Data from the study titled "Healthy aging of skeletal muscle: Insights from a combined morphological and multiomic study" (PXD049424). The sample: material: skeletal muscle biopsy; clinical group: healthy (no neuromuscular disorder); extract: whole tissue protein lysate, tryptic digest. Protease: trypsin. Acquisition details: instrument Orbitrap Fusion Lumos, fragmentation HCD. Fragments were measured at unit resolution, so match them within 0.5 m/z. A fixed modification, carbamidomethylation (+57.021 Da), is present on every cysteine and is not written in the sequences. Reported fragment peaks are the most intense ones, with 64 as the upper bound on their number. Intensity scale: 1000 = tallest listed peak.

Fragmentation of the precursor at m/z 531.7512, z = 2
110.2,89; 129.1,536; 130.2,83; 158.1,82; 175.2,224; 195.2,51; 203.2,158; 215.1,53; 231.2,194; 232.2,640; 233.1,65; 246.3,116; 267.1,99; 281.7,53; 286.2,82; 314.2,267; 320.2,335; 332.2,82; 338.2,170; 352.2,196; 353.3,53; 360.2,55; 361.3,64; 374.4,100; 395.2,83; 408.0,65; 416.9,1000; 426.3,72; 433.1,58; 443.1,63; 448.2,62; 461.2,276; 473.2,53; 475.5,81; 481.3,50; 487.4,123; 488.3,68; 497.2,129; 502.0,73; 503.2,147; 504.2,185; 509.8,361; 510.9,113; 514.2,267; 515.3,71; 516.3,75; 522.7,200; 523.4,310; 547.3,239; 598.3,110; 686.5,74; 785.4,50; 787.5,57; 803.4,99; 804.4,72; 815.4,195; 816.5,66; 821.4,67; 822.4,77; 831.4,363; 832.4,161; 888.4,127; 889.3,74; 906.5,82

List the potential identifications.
{"TEERWEGR": 0.99}

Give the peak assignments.
158.1: y1-NH3
175.2: y1
203.2: a2
215.1: y2-NH3
231.2: b2
232.2: y2
332.2: a3
360.2: b3
361.3: y3
416.9: y6²⁺
481.3: y7²⁺
516.3: b4
522.7: p-H2O²⁺
547.3: y4
686.5: y5-NH3
803.4: a6
815.4: y6-NH3
816.5: y6-NH3 M+1
831.4: b6
888.4: b7
889.3: b7 M+1

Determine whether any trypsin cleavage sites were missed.
Missed sites: 1, after R4.

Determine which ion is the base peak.
That's y6²⁺ at m/z 416.9, in other words the last 6 residues (ERWEGR), charge 2+.

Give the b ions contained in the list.
b2, b3, b4, b6 and b7.